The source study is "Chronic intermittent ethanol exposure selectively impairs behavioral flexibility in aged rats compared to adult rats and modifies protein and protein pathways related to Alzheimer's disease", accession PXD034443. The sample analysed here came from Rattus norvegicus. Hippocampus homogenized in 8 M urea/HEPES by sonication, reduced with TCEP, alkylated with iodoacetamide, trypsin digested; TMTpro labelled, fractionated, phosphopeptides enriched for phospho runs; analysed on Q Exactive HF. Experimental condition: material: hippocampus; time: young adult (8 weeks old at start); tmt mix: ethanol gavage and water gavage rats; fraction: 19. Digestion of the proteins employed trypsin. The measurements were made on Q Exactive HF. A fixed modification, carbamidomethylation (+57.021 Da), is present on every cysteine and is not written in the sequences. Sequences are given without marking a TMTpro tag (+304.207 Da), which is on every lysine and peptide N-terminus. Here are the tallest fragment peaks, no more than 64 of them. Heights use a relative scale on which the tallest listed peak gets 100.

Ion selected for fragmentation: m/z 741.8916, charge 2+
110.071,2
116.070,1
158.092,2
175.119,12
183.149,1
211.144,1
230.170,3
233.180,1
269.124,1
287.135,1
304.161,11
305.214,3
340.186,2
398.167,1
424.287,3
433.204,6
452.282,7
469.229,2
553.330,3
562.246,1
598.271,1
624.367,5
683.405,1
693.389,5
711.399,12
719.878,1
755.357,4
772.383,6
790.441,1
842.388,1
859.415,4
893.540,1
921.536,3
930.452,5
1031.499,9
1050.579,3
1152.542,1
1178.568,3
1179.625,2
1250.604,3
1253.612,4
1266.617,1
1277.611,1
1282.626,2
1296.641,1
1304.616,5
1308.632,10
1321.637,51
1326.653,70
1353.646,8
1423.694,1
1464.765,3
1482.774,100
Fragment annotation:
m/z 175.119: y_1 +R
m/z 304.161: y_2 +E
m/z 433.204: y_3 +E
m/z 562.246: y_4 +E
m/z 772.383: y_6 +PL
m/z 859.415: y_7 +S
m/z 930.452: y_8 +A
m/z 1031.499: y_9 +T
m/z 452.282: b_1 +F
m/z 553.330: b_2 +T
m/z 624.367: b_3 +A
m/z 711.399: b_4 +S
m/z 921.536: b_6 +PL
m/z 1050.579: b_7 +E
m/z 1179.625: b_8 +E
m/z 158.092: y_1-NH3
m/z 287.135: y_2-NH3
m/z 755.357: y_6-NH3
m/z 842.388: y_7-NH3
m/z 693.389: b_4-H2O
m/z 790.441: b_5-H2O
m/z 424.287: a_1
m/z 683.405: a_4
m/z 893.540: a_6
m/z 1482.774: precursor
m/z 340.186: int. PLE
m/z 469.229: int. PLEE
m/z 598.271: int. PLEEE
m/z 305.214: tag ion
Candidate peptides:
1) FTASPLEEER, 0.99
Monoisotopic mass: 1481.7687 Da
Mass error: -0.0 ppm
Bond coverage: 8 of 9
Protein match: Biliverdin reductase A (Blvra, P46844)
Organism: Rattus norvegicus
Precursor neutral mass: 1481.769 Da
Residues the ladder does not order: P5-L6